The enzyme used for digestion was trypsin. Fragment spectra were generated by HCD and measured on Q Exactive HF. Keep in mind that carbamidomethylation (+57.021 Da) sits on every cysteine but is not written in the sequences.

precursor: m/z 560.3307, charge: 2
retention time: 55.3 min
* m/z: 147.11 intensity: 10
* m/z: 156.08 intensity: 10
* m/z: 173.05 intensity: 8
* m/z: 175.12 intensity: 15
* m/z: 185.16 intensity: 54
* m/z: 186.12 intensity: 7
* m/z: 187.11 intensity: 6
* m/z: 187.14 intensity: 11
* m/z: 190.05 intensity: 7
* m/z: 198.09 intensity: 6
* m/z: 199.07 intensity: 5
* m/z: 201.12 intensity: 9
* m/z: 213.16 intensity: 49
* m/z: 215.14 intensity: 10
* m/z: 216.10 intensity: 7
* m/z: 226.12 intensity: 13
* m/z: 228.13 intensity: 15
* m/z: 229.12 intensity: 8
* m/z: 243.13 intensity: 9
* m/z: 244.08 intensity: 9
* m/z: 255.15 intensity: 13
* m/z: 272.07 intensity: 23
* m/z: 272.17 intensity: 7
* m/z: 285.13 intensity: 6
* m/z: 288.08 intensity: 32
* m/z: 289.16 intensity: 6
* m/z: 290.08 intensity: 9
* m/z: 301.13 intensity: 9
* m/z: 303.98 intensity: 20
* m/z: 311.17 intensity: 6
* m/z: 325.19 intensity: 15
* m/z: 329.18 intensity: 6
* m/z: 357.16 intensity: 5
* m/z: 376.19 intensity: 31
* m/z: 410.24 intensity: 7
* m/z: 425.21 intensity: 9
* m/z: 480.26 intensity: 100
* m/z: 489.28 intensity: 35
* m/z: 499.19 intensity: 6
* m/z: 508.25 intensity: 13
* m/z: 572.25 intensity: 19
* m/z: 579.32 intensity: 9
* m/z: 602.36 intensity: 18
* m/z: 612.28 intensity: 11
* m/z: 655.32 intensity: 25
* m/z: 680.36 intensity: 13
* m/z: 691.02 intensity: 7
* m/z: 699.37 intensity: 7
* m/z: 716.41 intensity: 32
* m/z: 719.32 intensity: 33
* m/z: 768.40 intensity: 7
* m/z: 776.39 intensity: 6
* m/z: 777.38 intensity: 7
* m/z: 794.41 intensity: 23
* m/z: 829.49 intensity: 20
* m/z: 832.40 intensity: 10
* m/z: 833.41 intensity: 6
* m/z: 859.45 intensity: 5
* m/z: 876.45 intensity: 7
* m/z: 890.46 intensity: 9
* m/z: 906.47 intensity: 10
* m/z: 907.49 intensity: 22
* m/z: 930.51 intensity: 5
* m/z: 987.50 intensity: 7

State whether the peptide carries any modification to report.
Nope.

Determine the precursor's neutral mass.
Take the m/z, subtract 1.00728, multiply what remains by 2, and you get 1118.647 Da.

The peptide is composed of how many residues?
It contains 10 residues.

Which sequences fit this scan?
IVINTVPQVH
Confidence: 0.99
Alternative assignments: -

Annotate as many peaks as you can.
y1	156.08
a2	185.16
b2	213.16
y2	255.15
int. INT-H2O	311.17
int. VPQ	325.19
int. INT	329.18
y4	480.26
y5	579.32
y7	794.41
y8	907.49

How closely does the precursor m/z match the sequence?
Compared with the calculated m/z (560.3297), the error amounts to +1.8 ppm.